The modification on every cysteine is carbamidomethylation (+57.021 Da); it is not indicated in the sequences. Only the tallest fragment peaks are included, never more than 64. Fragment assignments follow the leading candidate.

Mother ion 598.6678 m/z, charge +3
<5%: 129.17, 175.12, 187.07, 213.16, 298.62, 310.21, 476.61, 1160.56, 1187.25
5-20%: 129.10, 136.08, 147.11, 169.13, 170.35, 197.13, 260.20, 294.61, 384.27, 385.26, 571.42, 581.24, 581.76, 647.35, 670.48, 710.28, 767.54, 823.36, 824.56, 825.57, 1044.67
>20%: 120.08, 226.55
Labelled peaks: F immonium 120.08, y7++ 384.27, y5 571.42, Y immonium 136.08, y1-H2O 129.10, y8 824.56, b6 823.36, y7 767.54, b5 710.28, PV-CO internal 169.13, b4 581.24, y1 147.11, y6 670.48, PV internal 197.13, y2 260.20, PVL internal 310.21, VL internal 213.16
Top candidate: CYKEEIFGPVLVVLK, 99%
Mods: only the fixed ones; Elemental formula: C85H136N18O22S; Theoretical neutral mass: 1792.9797 Da; Error: +1.0 ppm; Share of listed intensity explained: 53%; Cleavages seen: 9 of 14; Observed mass: 1792.982 Da; Residues the ladder does not order: C1-E4, L11-V13

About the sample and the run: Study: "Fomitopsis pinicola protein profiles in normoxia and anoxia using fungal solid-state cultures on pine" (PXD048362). The sample was obtained from Fomitopsis pinicola. Protease used: trypsin. The experiment used Orbitrap Exploris 480 as its mass spectrometer.